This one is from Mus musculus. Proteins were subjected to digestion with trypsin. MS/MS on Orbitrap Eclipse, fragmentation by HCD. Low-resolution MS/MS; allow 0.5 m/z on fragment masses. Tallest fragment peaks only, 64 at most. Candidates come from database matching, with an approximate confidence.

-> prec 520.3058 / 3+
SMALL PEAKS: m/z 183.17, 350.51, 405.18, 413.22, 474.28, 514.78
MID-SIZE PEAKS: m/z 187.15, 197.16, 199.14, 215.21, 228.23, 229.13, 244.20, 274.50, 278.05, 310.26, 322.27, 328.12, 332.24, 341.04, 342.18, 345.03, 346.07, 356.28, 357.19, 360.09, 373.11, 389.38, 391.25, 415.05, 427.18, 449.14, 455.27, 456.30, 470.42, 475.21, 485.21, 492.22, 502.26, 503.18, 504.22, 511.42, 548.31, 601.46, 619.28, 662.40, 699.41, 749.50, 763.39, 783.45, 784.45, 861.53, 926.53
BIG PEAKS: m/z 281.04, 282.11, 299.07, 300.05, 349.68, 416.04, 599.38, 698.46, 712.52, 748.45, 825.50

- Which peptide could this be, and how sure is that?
  AIHPSLEIPMLIPK - 0.99

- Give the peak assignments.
  y2 = 244.20 | b6(2+) = 310.26 | b3 = 322.27 | y3 = 357.19 | y4 = 470.42 | y5 = 601.46 | b6 or y11(2+) = 619.28 | y6 = 698.46 | y6+i = 699.41 | b7 = 748.45 | b7+i = 749.50 | b8 = 861.53

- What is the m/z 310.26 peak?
  Ion b6(2+) is the peak at m/z 310.26: the first 6 residues (AIHPSL), charge 2+.

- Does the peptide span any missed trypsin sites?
  Missed sites: 0.